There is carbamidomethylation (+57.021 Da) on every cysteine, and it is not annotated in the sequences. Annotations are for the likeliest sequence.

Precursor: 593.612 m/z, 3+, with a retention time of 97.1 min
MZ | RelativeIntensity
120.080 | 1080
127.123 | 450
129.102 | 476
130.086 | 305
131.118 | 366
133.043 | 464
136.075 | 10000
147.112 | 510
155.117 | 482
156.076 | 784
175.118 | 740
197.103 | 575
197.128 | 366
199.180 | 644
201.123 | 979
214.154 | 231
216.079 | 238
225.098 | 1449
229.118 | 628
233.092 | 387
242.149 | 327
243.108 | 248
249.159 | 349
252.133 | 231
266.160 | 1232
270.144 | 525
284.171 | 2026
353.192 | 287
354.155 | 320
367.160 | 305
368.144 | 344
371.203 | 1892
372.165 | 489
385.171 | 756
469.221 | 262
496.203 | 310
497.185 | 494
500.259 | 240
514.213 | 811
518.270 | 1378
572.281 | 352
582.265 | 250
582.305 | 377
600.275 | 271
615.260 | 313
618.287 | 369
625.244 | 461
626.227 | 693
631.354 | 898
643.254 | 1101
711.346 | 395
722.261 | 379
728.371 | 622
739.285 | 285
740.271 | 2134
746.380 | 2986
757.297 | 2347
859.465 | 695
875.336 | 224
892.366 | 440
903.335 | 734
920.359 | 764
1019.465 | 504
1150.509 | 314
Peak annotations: 147.11 -> y1+; 284.17 -> y2+; 371.20 -> y3+; 518.27 -> y4+; 631.35 -> y5+; 746.38 -> y6+; 859.47 -> y7+; 155.12 -> b1+; 270.14 -> b2+; 385.17 -> b3+; 514.21 -> b4+; 643.25 -> b5+; 757.30 -> b6+; 920.36 -> b7+; 129.10 -> y1-H2O+; 130.09 -> y1-NH3+; 266.16 -> y2-H2O+; 353.19 -> y3-H2O+; 500.26 -> y4-H2O+; 728.37 -> y6-H2O+; 252.13 -> b2-H2O+; 367.16 -> b3-H2O+; 368.14 -> b3-NH3+; 496.20 -> b4-H2O+; 497.19 -> b4-NH3+; 625.24 -> b5-H2O+; 626.23 -> b5-NH3+; 739.29 -> b6-H2O+; 740.27 -> b6-NH3+; 903.34 -> b7-NH3+; 127.12 -> a1+; 242.15 -> a2+; 615.26 -> a5+; 892.37 -> a7+; 197.10 -> int SH-CO; 201.12 -> int LD-CO; 225.10 -> int SH; 229.12 -> int LD; 354.16 -> int FSH-H2O; 372.17 -> int FSH; 120.08 -> immonium F; 136.08 -> immonium Y
Putative peptide: [+26.0157]-KDDEENYLDLFSHK (highly likely, 90%)
Calculated monoisotopic mass: 1777.8159 Da
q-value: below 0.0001
Source protein: KH domain-containing, RNA-binding, signal transduction-associated protein 1 (KHDRBS1, Q07666)
Residues: 139-152
Protein's organism: Homo sapiens
Residues the ladder does not order: none

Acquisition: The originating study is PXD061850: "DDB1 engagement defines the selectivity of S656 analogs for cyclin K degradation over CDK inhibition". In terms of species, the sample is from Homo sapiens. Sample details: strain: OCI-AML5; material: cells. The proteins underwent trypsin digestion. Measured on Q Exactive HF (HCD).